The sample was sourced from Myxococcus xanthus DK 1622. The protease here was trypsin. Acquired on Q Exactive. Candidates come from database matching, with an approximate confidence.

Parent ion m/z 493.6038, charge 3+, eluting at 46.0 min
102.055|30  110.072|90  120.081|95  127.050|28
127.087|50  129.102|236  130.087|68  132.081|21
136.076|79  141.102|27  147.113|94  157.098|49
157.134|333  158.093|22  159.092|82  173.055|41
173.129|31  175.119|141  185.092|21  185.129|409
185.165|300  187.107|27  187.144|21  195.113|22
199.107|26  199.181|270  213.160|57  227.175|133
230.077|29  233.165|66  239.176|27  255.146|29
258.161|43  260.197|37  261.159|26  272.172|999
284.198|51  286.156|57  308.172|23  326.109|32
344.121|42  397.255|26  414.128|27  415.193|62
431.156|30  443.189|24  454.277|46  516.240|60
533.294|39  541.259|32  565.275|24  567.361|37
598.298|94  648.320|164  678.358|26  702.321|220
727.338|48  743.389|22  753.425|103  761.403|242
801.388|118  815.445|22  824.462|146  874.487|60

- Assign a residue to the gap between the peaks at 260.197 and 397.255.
  Gap 137.058: histidine (H), residue mass 137.059.

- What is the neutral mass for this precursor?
  That works out to 1477.790 Da: (m/z − 1.00728) × 3.

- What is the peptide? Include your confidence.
  LVDGGGGVAGELGHIK - 99%

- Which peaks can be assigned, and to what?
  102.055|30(immonium E)  110.072|90(immonium H)  120.081|95(unassigned)  127.050|28(unassigned)
127.087|50(unassigned)  129.102|236(y1-H2O)  130.087|68(y1-NH3)  132.081|21(unassigned)
136.076|79(unassigned)  141.102|27(unassigned)  147.113|94(y1)  157.098|49(unassigned)
157.134|333(unassigned)  158.093|22(unassigned)  159.092|82(unassigned)  173.055|41(unassigned)
173.129|31(unassigned)  175.119|141(unassigned)  185.092|21(unassigned)  185.129|409(unassigned)
185.165|300(a2)  187.107|27(unassigned)  187.144|21(unassigned)  195.113|22(unassigned)
199.107|26(unassigned)  199.181|270(unassigned)  213.160|57(b2)  227.175|133(unassigned)
230.077|29(unassigned)  233.165|66(unassigned)  239.176|27(unassigned)  255.146|29(unassigned)
258.161|43(unassigned)  260.197|37(y2)  261.159|26(unassigned)  272.172|999(unassigned)
284.198|51(unassigned)  286.156|57(unassigned)  308.172|23(unassigned)  326.109|32(unassigned)
344.121|42(unassigned)  397.255|26(y3)  414.128|27(unassigned)  415.193|62(unassigned)
431.156|30(unassigned)  443.189|24(unassigned)  454.277|46(y4)  516.240|60(unassigned)
533.294|39(unassigned)  541.259|32(unassigned)  565.275|24(unassigned)  567.361|37(y5)
598.298|94(unassigned)  648.320|164(unassigned)  678.358|26(unassigned)  702.321|220(unassigned)
727.338|48(unassigned)  743.389|22(unassigned)  753.425|103(y7)  761.403|242(unassigned)
801.388|118(unassigned)  815.445|22(unassigned)  824.462|146(y8)  874.487|60(unassigned)
Probable co-eluting peptide: ALVWEDPR, 2+, precursor 493.26. Ions: y1 = 175.119, b2 = 185.129, y2 = 272.172, b3 = 284.198, y4 = 516.240, y5 = 702.321, y6 = 801.388